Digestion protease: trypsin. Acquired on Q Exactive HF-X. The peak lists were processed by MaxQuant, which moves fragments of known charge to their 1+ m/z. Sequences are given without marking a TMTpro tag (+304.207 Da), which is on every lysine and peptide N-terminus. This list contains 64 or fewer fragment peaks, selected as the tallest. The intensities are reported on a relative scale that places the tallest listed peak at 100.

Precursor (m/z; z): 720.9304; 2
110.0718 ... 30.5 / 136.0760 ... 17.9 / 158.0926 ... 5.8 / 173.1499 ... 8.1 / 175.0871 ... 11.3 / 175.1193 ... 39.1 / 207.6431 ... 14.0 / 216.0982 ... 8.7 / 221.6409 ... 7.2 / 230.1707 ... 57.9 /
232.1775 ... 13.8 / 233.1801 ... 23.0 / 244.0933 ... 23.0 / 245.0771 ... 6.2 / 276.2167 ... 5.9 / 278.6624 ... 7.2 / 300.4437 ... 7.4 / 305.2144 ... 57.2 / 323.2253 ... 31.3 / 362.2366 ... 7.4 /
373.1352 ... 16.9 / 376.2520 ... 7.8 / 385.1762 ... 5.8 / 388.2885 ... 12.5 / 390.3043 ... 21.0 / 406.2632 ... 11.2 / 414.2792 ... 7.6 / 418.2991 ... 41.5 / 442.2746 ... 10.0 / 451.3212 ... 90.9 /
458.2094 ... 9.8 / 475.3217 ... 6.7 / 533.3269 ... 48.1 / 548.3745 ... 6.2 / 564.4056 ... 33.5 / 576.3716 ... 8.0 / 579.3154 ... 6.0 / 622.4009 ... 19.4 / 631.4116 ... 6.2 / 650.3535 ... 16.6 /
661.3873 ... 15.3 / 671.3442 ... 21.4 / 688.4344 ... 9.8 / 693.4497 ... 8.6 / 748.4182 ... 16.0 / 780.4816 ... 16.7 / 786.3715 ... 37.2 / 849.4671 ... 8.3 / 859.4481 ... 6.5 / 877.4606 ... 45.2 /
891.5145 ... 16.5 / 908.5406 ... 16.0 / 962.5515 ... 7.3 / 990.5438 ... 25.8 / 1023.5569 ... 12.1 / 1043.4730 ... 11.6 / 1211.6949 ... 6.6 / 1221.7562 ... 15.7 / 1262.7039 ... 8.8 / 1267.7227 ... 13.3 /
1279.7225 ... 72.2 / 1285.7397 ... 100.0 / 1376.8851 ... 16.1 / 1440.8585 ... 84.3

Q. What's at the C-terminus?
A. It is lysine (K).

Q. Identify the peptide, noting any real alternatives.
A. LDQSEIK (99%)

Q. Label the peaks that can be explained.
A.
305.2144 → cleaved tag
390.3043 → a1+
418.2991 → b1+
451.3212 → y1+
533.3269 → b2+
564.4056 → y2+
661.3873 → b3+
693.4497 → y3+
748.4182 → b4+
780.4816 → y4+
849.4671 → a5+
859.4481 → b5-H2O+
877.4606 → b5+
891.5145 → y5-NH3+
908.5406 → y5+
962.5515 → a6+
990.5438 → b6+
1440.8585 → p+

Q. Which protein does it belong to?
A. Dedicator of cytokinesis protein 9 (DOCK9, Q9BZ29), residues 1295 to 1301.

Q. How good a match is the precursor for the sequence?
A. Referenced to the computed m/z of 720.9313, the error is -1.3 ppm.

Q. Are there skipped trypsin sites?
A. It has none.